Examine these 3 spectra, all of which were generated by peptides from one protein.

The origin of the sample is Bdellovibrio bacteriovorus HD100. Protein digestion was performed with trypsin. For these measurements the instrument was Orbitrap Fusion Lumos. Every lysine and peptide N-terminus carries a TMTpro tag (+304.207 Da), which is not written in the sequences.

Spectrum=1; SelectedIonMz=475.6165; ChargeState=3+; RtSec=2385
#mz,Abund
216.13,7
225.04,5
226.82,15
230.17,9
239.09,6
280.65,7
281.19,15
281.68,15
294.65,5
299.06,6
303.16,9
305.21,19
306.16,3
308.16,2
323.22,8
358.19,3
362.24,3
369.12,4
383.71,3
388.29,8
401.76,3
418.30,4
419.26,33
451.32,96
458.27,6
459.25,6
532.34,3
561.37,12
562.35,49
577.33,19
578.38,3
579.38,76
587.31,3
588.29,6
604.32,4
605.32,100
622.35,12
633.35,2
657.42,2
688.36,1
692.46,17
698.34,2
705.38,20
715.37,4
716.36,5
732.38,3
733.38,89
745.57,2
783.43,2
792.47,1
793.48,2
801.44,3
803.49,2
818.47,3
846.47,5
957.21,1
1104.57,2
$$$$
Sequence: NGEQIQK, probable, 95%
What each peak is: 451.32 -> y1, 579.38 -> y2, 692.46 -> y3, 419.26 -> b1, 605.32 -> b3, 733.38 -> b4, 846.47 -> b5, 561.37 -> y2-18, 562.35 -> y2-17, 281.68 -> y2-17^2, 803.49 -> y4-17, 458.27 -> b2-18, 459.25 -> b2-17, 587.31 -> b3-18, 588.29 -> b3-17, 715.37 -> b4-18, 716.36 -> b4-17, 577.33 -> a3, 705.38 -> a4, 818.47 -> a5, 305.21 -> whole tag

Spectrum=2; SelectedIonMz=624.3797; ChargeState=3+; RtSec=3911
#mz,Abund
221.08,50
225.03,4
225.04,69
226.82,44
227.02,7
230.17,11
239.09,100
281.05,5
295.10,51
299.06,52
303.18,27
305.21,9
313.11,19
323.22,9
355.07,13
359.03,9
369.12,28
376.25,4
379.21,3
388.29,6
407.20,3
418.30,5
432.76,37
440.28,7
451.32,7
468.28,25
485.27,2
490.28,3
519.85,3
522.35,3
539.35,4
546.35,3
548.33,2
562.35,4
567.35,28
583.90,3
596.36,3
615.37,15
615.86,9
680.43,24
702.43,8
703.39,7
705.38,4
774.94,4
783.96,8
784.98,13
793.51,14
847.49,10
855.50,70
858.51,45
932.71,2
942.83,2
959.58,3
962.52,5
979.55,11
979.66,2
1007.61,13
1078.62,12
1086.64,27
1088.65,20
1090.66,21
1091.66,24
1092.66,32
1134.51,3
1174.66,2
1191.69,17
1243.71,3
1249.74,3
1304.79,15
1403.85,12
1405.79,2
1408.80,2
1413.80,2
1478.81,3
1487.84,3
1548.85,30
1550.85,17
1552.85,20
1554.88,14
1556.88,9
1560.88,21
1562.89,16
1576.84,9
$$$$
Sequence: YVILVDKEQR, secure, 99%
What each peak is: 303.18 -> y2, 432.76 -> y4^2, 979.55 -> y5, 490.28 -> y5^2, 1078.62 -> y6, 1191.69 -> y7, 596.36 -> y7^2, 1304.79 -> y8, 1403.85 -> y9, 702.43 -> y9^2, 468.28 -> b1, 567.35 -> b2, 680.43 -> b3, 793.51 -> b4, 1007.61 -> b6, 784.98 -> b8^2, 847.49 -> y4-17, 962.52 -> y5-17, 440.28 -> a1, 539.35 -> a2, 305.21 -> whole tag

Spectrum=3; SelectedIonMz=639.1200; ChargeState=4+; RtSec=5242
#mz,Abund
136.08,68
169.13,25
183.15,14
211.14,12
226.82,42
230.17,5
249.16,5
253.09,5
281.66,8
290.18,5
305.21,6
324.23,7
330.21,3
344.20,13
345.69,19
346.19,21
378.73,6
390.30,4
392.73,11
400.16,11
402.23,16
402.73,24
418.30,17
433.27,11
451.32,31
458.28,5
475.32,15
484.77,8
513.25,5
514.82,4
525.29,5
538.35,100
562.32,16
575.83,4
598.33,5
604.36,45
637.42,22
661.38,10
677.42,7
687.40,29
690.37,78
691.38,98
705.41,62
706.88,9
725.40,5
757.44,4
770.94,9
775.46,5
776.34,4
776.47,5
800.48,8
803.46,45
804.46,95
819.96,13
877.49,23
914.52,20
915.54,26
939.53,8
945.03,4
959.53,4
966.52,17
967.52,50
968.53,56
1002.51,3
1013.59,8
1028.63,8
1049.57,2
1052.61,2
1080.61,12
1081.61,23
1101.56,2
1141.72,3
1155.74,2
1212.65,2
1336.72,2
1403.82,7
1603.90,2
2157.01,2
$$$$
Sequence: LGETPILIFDHVNYVSK, secure, 99%
What each peak is: 451.32 -> y1, 538.35 -> y2, 637.42 -> y3, 800.48 -> y4, 914.52 -> y5, 1013.59 -> y6, 575.83 -> y7^2, 706.88 -> y9^2, 819.96 -> y11^2, 418.30 -> b1, 475.32 -> b2, 604.36 -> b3, 705.41 -> b4, 915.54 -> b6, 1028.63 -> b7, 1141.72 -> b8, 1403.82 -> b10, 770.94 -> b11^2, 877.49 -> b13^2, 687.40 -> b4-18, 390.30 -> a1, 677.42 -> a4, 324.23 -> PIL internal, 400.16 -> FDH internal, 513.25 -> IFDH internal, 136.08 -> imm. Y, 305.21 -> whole tag

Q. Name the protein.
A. Uncharacterized conserved (Bd1075, Q6MNZ7).

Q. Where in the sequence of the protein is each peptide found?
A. YVILVDKEQR (50-59), NGEQIQK (67-73), LGETPILIFDHVNYVSK (176-192).

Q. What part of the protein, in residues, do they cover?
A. 34 of its 332 residues (10%).